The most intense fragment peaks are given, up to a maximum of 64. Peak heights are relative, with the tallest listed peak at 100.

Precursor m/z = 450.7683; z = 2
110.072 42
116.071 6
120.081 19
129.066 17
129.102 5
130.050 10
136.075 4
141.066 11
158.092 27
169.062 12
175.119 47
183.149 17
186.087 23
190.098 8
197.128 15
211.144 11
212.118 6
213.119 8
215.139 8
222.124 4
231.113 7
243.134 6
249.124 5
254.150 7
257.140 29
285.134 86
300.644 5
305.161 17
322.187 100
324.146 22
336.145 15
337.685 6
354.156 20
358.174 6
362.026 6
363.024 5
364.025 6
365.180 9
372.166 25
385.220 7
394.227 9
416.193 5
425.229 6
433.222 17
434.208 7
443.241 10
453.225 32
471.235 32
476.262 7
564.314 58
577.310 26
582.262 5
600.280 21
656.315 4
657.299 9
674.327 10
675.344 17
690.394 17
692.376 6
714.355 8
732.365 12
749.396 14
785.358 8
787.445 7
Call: LPLTGPFR (99%)
Mods: none; Molecular formula: C43H69N11O10; Bonds covered: 6 of 7; Observed mass: 899.522 Da
Peak labels: 120.081 = F immonium, 158.092 = y1-NH3, 175.119 = y1, 183.149 = a2, 211.144 = b2, 305.161 = y2-NH3, 322.187 = y2, 385.220 = y7-H2O++, 394.227 = y7++, 476.262 = y4, 577.310 = y5, 690.394 = y6, 787.445 = y7
Looks chimeric with: HFSVEGQLEFR, 3+, precursor 450.23. Ions: 285.134 = b2, 372.166 = b3, 471.235 = b4, 564.314 = y4, 600.280 = b5, 657.299 = b6, 692.376 = y5, 749.396 = y6, 785.358 = b7

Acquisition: Proteolytic enzyme: trypsin. MS instrument: Q Exactive | fragmentation: HCD.